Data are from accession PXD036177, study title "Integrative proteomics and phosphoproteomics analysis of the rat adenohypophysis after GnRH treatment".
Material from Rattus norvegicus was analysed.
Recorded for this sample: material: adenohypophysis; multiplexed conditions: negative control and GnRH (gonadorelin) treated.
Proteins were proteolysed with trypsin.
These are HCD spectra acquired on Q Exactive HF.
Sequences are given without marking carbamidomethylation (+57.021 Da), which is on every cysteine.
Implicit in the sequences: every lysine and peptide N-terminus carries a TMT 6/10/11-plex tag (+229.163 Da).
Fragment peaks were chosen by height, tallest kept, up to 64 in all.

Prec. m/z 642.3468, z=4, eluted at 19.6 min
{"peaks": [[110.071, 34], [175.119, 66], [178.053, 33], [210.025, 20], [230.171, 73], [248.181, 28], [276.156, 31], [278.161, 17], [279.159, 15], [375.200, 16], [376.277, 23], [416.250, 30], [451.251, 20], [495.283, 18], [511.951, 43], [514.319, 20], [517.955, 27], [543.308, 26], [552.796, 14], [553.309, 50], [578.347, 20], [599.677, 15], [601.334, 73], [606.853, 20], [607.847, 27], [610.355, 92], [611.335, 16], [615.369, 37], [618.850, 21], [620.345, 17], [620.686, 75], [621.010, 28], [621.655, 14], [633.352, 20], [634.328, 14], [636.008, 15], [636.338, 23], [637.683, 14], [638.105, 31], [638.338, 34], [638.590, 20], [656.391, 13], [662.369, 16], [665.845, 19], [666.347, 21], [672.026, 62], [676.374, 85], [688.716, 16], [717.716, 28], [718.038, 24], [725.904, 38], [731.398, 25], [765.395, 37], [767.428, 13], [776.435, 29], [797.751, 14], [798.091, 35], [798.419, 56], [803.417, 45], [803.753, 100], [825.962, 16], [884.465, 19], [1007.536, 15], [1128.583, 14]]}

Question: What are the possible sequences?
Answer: WHPDKNPENKEEAER
Match probability: 99%

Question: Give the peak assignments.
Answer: 230.171 (tag ion); 601.334 (y11 3+); 175.119 (y1); 672.026 (y13 3+); 798.419 (b14 3+ 13C); 553.309 (b2); 765.395 (b4); 798.091 (b14 3+); 110.071 (immonium H); 416.250 (b1); 717.716 (y14 3+); 731.398 (b12 3+); 618.850 (b6 2+); 666.347 (y9 2+ 13C); 665.845 (y9 2+); 375.200 (y3); 1007.536 (y13 2+); 552.796 (y7 2+)

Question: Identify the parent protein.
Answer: DnaJ homolog subfamily B member 6 (Dnajb6, Q6AYU3), residues 30 to 44; the same sequence is also encoded elsewhere (other genes: 3).

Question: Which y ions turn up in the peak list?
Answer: y1, y3, y7, y9, y11, y13 and y14.

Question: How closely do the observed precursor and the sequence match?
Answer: Calculation gives m/z 642.3459, hence an error of +1.4 ppm.

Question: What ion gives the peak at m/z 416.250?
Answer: At m/z 416.250: b1, corresponding to the first residue (W), charge 1+.